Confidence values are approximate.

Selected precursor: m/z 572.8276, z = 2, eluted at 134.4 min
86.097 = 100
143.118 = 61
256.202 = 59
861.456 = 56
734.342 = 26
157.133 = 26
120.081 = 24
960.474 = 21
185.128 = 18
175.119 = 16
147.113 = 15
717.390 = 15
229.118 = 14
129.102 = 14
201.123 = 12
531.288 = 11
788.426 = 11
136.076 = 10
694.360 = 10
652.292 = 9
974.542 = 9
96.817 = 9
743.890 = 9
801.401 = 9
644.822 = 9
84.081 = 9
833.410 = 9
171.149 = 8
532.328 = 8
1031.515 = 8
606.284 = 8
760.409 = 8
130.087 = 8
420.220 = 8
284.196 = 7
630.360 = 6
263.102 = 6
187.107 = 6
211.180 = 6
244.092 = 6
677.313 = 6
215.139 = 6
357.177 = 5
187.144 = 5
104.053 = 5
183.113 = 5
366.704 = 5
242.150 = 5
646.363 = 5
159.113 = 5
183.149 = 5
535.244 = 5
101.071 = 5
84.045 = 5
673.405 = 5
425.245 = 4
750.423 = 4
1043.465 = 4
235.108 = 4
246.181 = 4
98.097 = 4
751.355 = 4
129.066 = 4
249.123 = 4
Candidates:
  (cam)-LITNNPIFR (prob. 80%)
Precursor neutral mass: 1143.641 Da
Peak labels: L/I immonium 86.097; F immonium 120.081; a1+ 143.118; y1+ 175.119; int IT-CO 187.144; int IT 215.139; a2+ 256.202; b2+ 284.196; y4+ 532.328; y5+ 646.363; y6+ 760.409; y7+ 861.456; y8+ 974.542

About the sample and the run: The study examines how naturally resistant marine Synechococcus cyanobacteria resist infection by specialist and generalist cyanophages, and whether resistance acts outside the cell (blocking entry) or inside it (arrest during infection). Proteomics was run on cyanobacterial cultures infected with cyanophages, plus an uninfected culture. Sample details: organism: Synechococcus; treatment: uninfected. Digestion of the proteins employed trypsin. Instrument used: Q Exactive. Fragmentation used: HCD.